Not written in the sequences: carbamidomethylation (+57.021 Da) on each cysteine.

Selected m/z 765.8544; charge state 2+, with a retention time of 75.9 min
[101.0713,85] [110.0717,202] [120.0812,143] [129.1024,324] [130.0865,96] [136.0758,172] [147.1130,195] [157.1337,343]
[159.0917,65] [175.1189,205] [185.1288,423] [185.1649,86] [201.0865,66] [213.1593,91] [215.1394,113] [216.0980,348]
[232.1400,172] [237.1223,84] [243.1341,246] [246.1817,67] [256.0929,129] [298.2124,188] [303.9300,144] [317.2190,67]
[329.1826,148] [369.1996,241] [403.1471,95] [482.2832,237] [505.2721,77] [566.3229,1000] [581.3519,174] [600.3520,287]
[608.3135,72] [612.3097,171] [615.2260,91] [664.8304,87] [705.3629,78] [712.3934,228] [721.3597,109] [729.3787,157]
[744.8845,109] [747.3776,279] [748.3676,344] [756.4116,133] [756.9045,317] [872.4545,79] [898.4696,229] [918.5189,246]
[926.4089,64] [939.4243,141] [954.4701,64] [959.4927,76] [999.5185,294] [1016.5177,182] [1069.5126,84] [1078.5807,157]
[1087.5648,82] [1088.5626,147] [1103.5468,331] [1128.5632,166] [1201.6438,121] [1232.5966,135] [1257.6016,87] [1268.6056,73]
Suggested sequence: N[Deamidated]SAEETWMVIHGR - very strong, 98%
Molecular formula: C65H99N19O22S
Monoisotopic mass: 1529.6933 Da
Mass error: +0.6 ppm
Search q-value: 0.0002
Protein: Cytochrome b5 type B (Cyb5b, Q9CQX2)
Location: 32-44
Species: Mus musculus
Measured neutral mass: 1529.694 Da
Order not fixed by the main ion series: N1-S2
Fragment assignments: 999.5185 -> y8+, 369.1996 -> y3+, 482.2832 -> y4+, 898.4696 -> y7+, 712.3934 -> y6+, 175.1189 -> y1+, 110.0717 -> immonium H, 581.3519 -> y5+, 232.1400 -> y2+, 1128.5632 -> y9+, 256.0929 -> b3-H2O+, 403.1471 -> b4+, 615.2260 -> b6-H2O+, 1257.6016 -> y10+, 664.8304 -> y11++, 159.0917 -> immonium W

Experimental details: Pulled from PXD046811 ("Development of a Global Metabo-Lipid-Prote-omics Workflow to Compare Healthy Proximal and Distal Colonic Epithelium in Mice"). Derived from Mus musculus. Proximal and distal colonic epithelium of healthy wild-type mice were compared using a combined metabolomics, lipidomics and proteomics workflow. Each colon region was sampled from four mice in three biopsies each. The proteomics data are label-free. Experimental condition: genotype: wild type; health: healthy. The proteins underwent trypsin digestion. Mass spectrometer: Q Exactive HF-X. Fragmentation method: HCD.